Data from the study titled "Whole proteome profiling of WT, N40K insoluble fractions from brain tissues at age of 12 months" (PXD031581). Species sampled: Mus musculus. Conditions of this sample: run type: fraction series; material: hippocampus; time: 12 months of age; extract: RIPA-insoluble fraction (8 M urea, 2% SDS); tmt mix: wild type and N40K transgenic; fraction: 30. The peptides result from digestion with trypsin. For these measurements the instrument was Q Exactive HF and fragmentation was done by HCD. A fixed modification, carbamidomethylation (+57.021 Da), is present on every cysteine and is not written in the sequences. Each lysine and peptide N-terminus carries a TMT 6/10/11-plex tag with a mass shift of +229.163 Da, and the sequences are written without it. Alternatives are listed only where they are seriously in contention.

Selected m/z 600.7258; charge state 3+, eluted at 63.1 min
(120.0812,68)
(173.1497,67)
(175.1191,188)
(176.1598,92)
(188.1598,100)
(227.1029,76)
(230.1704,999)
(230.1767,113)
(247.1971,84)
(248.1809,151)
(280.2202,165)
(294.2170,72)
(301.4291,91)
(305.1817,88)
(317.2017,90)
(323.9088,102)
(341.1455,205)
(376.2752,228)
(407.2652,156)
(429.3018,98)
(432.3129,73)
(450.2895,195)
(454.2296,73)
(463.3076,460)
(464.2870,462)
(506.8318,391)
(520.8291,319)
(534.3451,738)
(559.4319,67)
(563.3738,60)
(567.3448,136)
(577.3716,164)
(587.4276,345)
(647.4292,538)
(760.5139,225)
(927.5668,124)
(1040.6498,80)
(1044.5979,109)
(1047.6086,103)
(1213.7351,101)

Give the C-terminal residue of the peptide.
Lysine (K).

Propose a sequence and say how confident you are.
- KPENLLLASK - 99%

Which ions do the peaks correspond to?
227.10 = PE internal; 230.17 = tag ion; 294.22 = b1(2+); 341.15 = PEN internal; 376.28 = y1; 407.27 = b3(2+); 454.23 = PENL internal; 463.31 = y2; 464.29 = b4(2+); 520.83 = b5(2+); 534.35 = y3; 559.43 = a1; 577.37 = b6(2+); 587.43 = b1; 647.43 = y4; 760.51 = y5; 927.57 = b4; 1040.65 = b5; 1213.74 = y9

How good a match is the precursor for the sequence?
Computed m/z 600.7236, giving +3.7 ppm error.

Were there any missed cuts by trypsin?
No.